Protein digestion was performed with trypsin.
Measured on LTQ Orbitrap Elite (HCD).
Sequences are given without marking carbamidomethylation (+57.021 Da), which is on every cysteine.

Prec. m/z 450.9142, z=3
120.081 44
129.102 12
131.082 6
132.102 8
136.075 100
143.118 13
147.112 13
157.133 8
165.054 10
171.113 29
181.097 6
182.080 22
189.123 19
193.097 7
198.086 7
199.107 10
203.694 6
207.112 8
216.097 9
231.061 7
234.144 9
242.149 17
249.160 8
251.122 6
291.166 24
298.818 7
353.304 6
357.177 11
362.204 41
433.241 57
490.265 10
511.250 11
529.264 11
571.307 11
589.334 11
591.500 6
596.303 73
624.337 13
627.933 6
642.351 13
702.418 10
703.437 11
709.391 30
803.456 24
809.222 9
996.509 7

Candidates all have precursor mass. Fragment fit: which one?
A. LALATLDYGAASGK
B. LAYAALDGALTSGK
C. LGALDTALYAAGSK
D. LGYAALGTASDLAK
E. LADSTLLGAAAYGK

C

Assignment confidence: 99%
Fragment assignments:
- 129.102: y1-H2O
- 136.075: immonium Y
- 143.118: a2
- 147.112: y1
- 171.113: b2
- 198.086: internal-AGS-H2O
- 216.097: internal-AGS
- 234.144: y2
- 242.149: b3
- 291.166: y3
- 357.177: internal-GALD
- 362.204: y4
- 433.241: y5
- 571.307: b6
- 596.303: y6
- 624.337: b7-H2O
- 642.351: b7
- 709.391: y7
- 996.509: y10